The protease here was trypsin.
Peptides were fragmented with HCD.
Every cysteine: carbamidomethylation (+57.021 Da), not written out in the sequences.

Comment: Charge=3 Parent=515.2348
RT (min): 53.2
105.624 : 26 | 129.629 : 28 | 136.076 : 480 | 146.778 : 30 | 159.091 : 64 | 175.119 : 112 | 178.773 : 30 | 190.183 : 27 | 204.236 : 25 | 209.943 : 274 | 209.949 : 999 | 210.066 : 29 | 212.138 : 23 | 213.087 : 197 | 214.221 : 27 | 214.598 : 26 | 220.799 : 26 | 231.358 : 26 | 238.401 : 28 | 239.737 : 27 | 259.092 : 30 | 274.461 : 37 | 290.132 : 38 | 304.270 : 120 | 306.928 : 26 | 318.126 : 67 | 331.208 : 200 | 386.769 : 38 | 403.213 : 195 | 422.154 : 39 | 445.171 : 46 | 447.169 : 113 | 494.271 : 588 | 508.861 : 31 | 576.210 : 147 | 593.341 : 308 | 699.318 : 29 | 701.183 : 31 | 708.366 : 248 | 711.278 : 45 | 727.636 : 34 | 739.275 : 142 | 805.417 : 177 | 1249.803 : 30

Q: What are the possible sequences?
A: MWEEYPDVYGVR (near certain, 99%)

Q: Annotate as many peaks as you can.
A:
136.076	immonium Y
159.091	immonium W
175.119	y1
213.087	PD internal
259.092	EE internal
290.132	a2
318.126	b2
331.208	y3
403.213	y7^2+
422.154	EEY internal
445.171	WEE internal
447.169	b3
494.271	y4
576.210	b4
593.341	y5
708.366	y6
711.278	a5
739.275	b5
805.417	y7

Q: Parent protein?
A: Chromodomain-helicase-DNA-binding protein 2 (CHD2, O14647), residues 99 to 110.

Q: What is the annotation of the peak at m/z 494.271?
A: Identity of m/z 494.271: y4 - the last 4 residues (YGVR), charge 1+.

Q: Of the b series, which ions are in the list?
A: b2, b3, b4 and b5.

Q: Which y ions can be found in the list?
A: y1, y3, y4, y5, y6 and y7.